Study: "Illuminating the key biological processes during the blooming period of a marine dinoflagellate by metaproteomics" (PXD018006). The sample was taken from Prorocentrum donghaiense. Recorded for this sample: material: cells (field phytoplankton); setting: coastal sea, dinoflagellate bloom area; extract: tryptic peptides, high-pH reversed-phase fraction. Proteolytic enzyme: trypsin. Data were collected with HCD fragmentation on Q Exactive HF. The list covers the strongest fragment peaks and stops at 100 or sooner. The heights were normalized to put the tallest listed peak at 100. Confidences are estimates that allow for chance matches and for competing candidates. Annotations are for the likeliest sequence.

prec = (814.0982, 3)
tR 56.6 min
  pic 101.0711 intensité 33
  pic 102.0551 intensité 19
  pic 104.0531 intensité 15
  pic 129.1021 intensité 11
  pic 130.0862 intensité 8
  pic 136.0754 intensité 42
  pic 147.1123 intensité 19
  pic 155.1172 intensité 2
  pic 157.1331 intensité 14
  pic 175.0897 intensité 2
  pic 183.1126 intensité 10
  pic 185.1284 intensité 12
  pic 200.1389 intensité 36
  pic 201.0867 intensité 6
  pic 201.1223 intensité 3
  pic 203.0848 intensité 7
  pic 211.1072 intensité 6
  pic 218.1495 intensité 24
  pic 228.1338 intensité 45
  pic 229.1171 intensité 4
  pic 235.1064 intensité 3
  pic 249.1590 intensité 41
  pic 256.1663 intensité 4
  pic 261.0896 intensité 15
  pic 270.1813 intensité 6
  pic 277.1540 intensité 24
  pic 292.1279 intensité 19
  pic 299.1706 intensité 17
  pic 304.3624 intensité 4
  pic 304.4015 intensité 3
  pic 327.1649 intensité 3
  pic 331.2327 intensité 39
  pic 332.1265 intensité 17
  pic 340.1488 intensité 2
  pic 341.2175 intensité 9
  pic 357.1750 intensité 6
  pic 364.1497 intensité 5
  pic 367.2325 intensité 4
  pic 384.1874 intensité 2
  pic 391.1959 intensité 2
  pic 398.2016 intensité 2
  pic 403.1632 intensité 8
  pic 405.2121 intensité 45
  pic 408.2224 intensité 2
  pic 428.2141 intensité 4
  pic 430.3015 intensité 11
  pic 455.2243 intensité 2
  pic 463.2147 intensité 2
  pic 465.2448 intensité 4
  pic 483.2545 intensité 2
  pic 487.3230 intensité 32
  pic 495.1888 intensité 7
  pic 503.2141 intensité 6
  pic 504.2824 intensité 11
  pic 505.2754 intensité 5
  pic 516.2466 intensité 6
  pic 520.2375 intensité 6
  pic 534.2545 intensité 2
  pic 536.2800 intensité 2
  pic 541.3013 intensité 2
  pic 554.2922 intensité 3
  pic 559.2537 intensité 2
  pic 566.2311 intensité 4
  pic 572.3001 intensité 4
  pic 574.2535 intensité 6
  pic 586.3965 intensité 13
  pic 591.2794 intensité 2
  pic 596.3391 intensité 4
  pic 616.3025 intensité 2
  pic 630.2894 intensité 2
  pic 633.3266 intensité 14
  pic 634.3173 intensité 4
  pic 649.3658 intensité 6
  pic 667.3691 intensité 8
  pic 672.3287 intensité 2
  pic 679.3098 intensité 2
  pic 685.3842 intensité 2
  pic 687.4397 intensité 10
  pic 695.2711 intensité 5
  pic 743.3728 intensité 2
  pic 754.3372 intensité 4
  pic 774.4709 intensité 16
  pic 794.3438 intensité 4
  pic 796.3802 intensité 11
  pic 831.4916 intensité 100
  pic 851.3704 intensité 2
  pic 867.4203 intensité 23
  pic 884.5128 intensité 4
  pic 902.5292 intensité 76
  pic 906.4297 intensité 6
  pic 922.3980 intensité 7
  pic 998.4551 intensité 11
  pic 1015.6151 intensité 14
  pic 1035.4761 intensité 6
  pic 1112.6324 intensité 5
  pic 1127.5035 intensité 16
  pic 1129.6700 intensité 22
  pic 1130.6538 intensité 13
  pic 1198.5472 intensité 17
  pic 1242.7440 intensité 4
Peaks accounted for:
147.1123 → y1
218.1495 → y2
331.2327 → y3
430.3015 → y4
487.3230 → y5
586.3965 → y6
687.4397 → y7
774.4709 → y8
831.4916 → y9
902.5292 → y10
1015.6151 → y11
1129.6700 → y12
1242.7440 → y13
277.1540 → b2
405.2121 → b3
504.2824 → b4
633.3266 → b5
796.3802 → b6
867.4203 → b7
998.4551 → b8
1127.5035 → b9
1198.5472 → b10
129.1021 → y1-H2O
130.0862 → y1-NH3
200.1389 → y2-H2O
201.1223 → y2-NH3
884.5128 → y10-H2O
1112.6324 → y12-NH3
616.3025 → b5-NH3
249.1590 → a2
157.1331 → internal-AI-CO
175.0897 → internal-AM-CO
185.1284 → internal-AI
201.0867 → internal-EA
203.0848 → internal-AM
211.1072 → internal-VE-H2O
228.1338 → internal-QV
229.1171 → internal-VE
235.1064 → internal-YA
256.1663 → internal-VGV
261.0896 → internal-ME
270.1813 → internal-GVL
292.1279 → internal-YQ
299.1706 → internal-AIN
332.1265 → internal-AME
341.2175 → internal-INL
357.1750 → internal-QVE
364.1497 → internal-EYA
391.1959 → internal-YQV
403.1632 → internal-AMEA
428.2141 → internal-EAIN
463.2147 → internal-VEYA
495.1888 → internal-EYAM
520.2375 → internal-YQVE
101.0711 → imm. Q
102.0551 → imm. E
104.0531 → imm. M
136.0754 → imm. Y
Sequence: LYQVEYAMEAINLAGSTVGVLAK
Probability: 0.99
Runners-up: none found
Formula: C110H178N26O34S | Calculated mass: 2439.2719 Da | Mass error: +0.3 ppm | Backbone bonds with an ion: 21 of 22 | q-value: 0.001 | Stretches of unproven order: L1-Y2